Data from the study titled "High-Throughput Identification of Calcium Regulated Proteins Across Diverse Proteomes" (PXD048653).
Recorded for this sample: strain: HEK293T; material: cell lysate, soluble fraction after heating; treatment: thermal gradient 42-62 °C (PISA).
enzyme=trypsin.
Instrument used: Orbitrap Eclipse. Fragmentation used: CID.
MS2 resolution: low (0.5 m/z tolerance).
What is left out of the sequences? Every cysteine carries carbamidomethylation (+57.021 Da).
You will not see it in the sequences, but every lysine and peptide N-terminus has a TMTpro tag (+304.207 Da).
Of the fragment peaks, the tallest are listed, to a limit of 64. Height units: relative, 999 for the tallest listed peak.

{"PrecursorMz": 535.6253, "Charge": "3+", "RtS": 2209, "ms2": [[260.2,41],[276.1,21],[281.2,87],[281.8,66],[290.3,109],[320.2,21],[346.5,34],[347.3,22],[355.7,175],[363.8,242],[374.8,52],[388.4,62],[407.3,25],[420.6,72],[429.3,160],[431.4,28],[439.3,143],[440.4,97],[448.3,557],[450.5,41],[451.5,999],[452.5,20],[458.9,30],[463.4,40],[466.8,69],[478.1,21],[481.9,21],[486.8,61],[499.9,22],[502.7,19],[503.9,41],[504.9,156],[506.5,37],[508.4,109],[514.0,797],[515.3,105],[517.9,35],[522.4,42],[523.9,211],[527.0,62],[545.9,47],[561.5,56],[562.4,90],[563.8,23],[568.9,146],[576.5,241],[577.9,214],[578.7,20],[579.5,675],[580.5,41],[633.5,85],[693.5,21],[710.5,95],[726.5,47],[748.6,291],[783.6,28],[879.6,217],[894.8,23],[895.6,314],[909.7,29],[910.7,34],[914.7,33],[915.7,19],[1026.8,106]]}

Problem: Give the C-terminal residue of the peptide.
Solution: Lysine (K)

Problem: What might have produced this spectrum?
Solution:
- GTIGDM[Oxidation]MQK 85%
- GTIGDMM[Oxidation]QK 15%
Same sequence; the site is what is uncertain.

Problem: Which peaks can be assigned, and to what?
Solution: y2 2+ at 290.3, b5 2+ at 374.8, y4 2+ at 429.3, b6-H2O 2+ at 439.3, b6 2+ at 448.3, y1 at 451.5, y1 13C at 452.5, b2 at 463.4, y5 2+ at 486.8, b7-H2O 2+ at 504.9, b7 2+ at 514.0, y6 2+ at 515.3, y2-H2O at 561.5, y2-NH3 at 562.4, b8-H2O 2+ at 568.9, b3 at 576.5, b8 2+ at 577.9, y2 at 579.5, y2 13C at 580.5, b4 at 633.5, y3-NH3 at 693.5, y3 at 710.5, b5 at 748.6, b6 at 895.6

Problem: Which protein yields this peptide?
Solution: CUE domain-containing protein 2 (CUEDC2, Q9H467), residues 74 to 82.